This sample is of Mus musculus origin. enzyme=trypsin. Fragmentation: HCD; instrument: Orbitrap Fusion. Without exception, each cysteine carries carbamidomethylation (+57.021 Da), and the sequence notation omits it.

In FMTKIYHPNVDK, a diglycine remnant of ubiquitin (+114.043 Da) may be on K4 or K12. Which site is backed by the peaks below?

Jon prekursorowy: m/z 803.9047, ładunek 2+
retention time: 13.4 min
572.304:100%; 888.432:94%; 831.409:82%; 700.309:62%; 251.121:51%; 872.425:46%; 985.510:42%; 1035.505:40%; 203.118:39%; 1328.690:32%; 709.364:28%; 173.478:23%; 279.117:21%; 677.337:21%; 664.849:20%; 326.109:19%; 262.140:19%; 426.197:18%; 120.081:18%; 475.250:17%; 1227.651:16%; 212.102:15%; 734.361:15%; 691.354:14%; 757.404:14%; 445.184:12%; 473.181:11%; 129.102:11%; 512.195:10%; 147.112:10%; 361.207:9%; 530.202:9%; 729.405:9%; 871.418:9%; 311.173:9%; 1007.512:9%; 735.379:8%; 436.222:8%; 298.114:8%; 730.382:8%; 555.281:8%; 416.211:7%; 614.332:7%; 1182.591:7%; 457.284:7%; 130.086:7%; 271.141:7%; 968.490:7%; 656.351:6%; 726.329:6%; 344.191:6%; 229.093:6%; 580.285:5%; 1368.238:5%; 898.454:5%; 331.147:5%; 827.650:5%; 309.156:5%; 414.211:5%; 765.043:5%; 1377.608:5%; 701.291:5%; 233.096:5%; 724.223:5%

A fit to y5 at 572.304, y7 at 872.425 and y8 at 985.510 is obtained with K4 and not with K12. FMTK(gg)IYHPNVDK, modified at K4.

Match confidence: 99%
Peak labels:
imm. F: 120.081
y1-H2O: 129.102
y1-NH3: 130.086
y1: 147.112
internal PN: 212.102
internal MT: 233.096
a2: 251.121
y2: 262.140
b2: 279.117
internal PNV: 311.173
internal TK(gg): 344.191
y3: 361.207
internal IYH: 414.211
internal PNVD: 426.197
y4: 475.250
y5-NH3: 555.281
y5: 572.304
y9++: 614.332
internal K(gg)IYH: 656.351
y10++: 664.849
y6-H2O: 691.354
y6: 709.364
y11++: 730.382
b5: 735.379
y7: 872.425
b6: 898.454
y8-NH3: 968.490
y8: 985.510
a7: 1007.512
b7: 1035.505
y9: 1227.651
y10: 1328.690